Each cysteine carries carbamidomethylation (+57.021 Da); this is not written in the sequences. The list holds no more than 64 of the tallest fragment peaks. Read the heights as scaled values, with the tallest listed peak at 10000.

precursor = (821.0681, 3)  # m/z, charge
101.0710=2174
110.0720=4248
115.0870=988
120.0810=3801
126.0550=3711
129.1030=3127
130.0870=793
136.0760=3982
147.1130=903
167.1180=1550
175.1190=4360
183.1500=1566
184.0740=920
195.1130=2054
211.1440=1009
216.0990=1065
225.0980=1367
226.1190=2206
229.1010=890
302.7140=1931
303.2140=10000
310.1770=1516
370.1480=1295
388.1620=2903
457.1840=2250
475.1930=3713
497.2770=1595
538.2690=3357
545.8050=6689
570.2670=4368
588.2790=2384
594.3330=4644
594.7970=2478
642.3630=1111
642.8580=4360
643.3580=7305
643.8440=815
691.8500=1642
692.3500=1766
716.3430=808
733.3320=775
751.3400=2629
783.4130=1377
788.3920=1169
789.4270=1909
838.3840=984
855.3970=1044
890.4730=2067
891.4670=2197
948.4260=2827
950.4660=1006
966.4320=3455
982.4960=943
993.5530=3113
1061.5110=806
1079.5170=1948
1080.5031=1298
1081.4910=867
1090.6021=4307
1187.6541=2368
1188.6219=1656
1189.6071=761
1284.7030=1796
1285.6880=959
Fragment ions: 175.1190 is y1, 303.2140 is y2, 643.3580 is y5, 594.7970 is y10(2+), 691.8500 is y12(2+), 388.1620 is b3, 475.1930 is b4, 588.2790 is b5, 751.3400 is b6, 838.3840 is b7, 966.4320 is b8, 1079.5170 is b9, 783.4130 is y7-H3PO4, 993.5530 is y9-H3PO4, 497.2770 is y9-H3PO4(2+), 1090.6021 is y10-H3PO4, 545.8050 is y10-H3PO4(2+), 1187.6541 is y11-H3PO4, 594.3330 is y11-H3PO4(2+), 1284.7030 is y12-H3PO4, 642.8580 is y12-H3PO4(2+), 370.1480 is b3-H2O, 457.1840 is b4-H2O, 570.2670 is b5-H2O, 733.3320 is b6-H2O, 948.4260 is b8-H2O, 1061.5110 is b9-H2O, 167.1180 is internal PP-CO, 183.1500 is internal IP-CO, 195.1130 is internal PP, 211.1440 is internal IP, 216.0990 is internal SQ, 225.0980 is internal HS, 226.1190 is internal PQ, 101.0710 is immonium Q, 110.0720 is immonium H, 136.0760 is immonium Y, 692.3500 is y12(2+) M+1
Rank 1: SYHSIYSQIPPPPLAS[+79.9663]PQDKR (near certain)
Mass error: -0.6 ppm
Source protein: RTA1-domain-containing protein (NCU03863, Q7RW71)
Species: Neurospora crassa

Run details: Species: Neurospora crassa. Sample details: strain: FGSC 2489; genotype: wild type; medium: Vogel's salts, pre-grown on 2% sucrose; treatment: glucomannodextrins; dose: 2 mM; time: 2 minute; extract: IMAC phosphopeptide enrichment. Digestion: trypsin. Note that the instrument was Q Exactive.